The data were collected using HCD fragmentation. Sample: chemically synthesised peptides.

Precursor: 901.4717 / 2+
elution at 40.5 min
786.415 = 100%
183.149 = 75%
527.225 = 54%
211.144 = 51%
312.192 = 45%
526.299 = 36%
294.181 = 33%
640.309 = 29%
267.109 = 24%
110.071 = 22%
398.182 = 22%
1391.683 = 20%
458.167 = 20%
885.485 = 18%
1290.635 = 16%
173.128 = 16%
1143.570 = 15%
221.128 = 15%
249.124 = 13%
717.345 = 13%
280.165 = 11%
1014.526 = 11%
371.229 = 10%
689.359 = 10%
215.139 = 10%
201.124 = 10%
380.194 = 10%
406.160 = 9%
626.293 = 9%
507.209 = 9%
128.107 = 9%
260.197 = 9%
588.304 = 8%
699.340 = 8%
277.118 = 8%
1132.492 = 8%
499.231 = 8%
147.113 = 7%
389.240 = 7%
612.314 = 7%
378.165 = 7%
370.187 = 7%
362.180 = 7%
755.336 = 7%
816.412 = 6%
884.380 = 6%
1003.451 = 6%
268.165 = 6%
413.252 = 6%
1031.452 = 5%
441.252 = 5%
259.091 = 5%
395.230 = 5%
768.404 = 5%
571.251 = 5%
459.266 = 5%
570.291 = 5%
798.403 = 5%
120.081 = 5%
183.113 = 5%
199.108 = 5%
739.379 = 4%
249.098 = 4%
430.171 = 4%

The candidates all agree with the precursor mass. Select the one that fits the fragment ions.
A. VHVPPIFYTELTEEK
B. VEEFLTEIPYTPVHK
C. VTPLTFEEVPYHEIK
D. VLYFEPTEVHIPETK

C
Count of matched b and y ions: 1 for A, 1 for B, 12 for C and 1 for D.

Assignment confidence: 99%
Peaks accounted for: {"y6": 786.42, "int. PYHE": 527.23, "int. TPL": 312.19, "y4": 526.30, "int. TPL-18": 294.18, "int. PYHEI": 640.31, "immonium H": 110.07, "int. PYH": 398.18, "y11": 1391.68, "y7": 885.49, "y10": 1290.64, "a2": 173.13, "y9": 1143.57, "int. PLTFEE": 717.35, "b3-18": 280.17, "y8": 1014.53, "y3-18": 371.23, "y5": 689.36, "b2": 201.12, "int. HEI": 380.19, "int. FEE": 406.16, "int. TFEE": 507.21, "y2": 260.20, "int. PLTFE": 588.30, "y1": 147.11, "y3": 389.24, "int. TFE": 378.17, "int. HEI-18": 362.18, "y6-18": 768.40, "immonium F": 120.08, "b2-18": 183.11, "int. YHE": 430.17}